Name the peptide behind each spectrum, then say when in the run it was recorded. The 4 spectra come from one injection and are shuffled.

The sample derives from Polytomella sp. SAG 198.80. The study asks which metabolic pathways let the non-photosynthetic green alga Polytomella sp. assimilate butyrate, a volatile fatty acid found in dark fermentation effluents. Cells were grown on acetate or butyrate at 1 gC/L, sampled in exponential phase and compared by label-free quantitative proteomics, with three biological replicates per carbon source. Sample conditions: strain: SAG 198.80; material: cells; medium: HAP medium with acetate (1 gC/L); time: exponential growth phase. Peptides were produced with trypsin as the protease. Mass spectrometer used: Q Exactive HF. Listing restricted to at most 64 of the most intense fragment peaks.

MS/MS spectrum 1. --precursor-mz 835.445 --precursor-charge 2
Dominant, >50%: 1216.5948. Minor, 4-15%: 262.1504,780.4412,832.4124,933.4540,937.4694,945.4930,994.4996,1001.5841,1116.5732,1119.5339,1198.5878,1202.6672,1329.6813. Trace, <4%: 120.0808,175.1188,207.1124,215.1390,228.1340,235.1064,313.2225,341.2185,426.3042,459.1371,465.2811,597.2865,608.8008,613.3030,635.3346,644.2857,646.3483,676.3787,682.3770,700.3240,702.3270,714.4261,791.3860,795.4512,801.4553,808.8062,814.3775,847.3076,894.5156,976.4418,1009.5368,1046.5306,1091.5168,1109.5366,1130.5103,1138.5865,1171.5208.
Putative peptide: GLGIIPC(+71.04)IGETLEQR, 90%
Matched peaks: y1 175.1188; y5 646.3483; y7 832.4124; y8 945.4930; y9 1119.5339; y10 1216.5948; y10 2+ 608.8008; y11 1329.6813; b3 228.1340; b4 341.2185; y10-H2O 1198.5878; a4 313.2225; internal TL 215.1390
tR = 49.1 min

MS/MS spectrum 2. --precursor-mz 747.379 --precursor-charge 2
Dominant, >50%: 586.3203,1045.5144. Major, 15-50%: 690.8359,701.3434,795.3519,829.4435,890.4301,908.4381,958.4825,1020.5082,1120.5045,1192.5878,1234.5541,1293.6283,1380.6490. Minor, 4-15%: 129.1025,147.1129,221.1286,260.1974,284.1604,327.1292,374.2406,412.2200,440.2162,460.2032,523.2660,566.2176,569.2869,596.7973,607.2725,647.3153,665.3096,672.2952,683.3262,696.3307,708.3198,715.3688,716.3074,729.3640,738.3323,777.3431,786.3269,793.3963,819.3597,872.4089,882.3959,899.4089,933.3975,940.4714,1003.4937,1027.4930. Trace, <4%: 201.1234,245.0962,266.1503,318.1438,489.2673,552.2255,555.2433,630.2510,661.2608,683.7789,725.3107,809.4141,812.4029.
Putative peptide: ISTFSEKDPN(+0.98)NIK, 95%
Matched peaks: y1 147.1129; y2 260.1974; y3 374.2406; y4 489.2673; y5 586.3203; y6 701.3434; y7 829.4435; y8 958.4825; y9 1045.5144; y9 2+ 523.2660; y10 1192.5878; y10 2+ 596.7973; y11 1293.6283; y11 2+ 647.3153; y12 1380.6490; y12 2+ 690.8359; b2 201.1234; b6 665.3096; b8 908.4381; b10 1120.5045; b11 1234.5541; y1-H2O 129.1025; y5-NH3 569.2869; y6-H2O 683.3262; y7-NH3 812.4029; y8-H2O 940.4714; y9-H2O 1027.4930; b3-H2O 284.1604; b8-H2O 890.4301; internal PN(+0.98)N 327.1292; internal PN(+0.98)NI 440.2162; internal SEKD 460.2032
tR = 12.7 min

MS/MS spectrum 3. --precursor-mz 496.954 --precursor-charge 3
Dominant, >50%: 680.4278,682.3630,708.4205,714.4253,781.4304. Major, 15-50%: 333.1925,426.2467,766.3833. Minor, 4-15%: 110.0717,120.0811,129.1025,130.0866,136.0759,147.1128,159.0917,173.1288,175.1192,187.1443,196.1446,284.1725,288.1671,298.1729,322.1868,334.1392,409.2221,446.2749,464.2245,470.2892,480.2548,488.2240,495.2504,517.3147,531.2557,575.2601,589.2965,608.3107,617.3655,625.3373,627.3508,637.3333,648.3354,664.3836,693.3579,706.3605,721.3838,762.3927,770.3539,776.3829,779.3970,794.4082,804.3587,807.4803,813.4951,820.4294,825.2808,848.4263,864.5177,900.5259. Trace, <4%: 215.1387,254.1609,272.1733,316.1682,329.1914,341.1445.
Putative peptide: PRPFPIVGQAPGPR, 99%
Matched peaks: y1 175.1192; y2 272.1733; y3 329.1914; y4 426.2467; y6 625.3373; y7 682.3630; y8 781.4304; b2 254.1609; b5 2+ 298.1729; b6 708.4205; b7 807.4803; b8 864.5177; y4-NH3 409.2221; y5-NH3 480.2548; y6-NH3 608.3107; a6 680.4278; imm F 120.0811
tR = 21.5 min

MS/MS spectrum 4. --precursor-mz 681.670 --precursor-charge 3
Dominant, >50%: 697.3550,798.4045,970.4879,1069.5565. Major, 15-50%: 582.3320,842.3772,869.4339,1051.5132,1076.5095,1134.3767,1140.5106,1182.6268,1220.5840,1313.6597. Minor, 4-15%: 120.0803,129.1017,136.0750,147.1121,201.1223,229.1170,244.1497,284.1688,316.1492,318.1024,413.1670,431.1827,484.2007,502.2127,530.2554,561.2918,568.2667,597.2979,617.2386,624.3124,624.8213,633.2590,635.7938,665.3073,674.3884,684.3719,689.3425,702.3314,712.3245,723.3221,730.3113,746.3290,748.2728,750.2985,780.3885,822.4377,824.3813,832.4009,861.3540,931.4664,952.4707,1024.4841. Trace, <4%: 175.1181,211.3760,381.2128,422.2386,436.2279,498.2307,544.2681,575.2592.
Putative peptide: LDSDLADMLVTATN(+0.98)GQLHK, 99%
Matched peaks: y1 147.1121; y2 284.1688; y5 582.3320; y6 697.3550; y7 798.4045; y8 869.4339; y9 970.4879; y10 1069.5565; y11 1182.6268; y12 1313.6597; b2 229.1170; b3 316.1492; b4 431.1827; b5 544.2681; b7 730.3113; b8 861.3540; y1-H2O 129.1017; y7-H2O 780.3885; y9-H2O 952.4707; b4-H2O 413.1670; b6-H2O 597.2979; b7-H2O 712.3245; a2 201.1223; internal GQLH 436.2279
tR = 43.9 min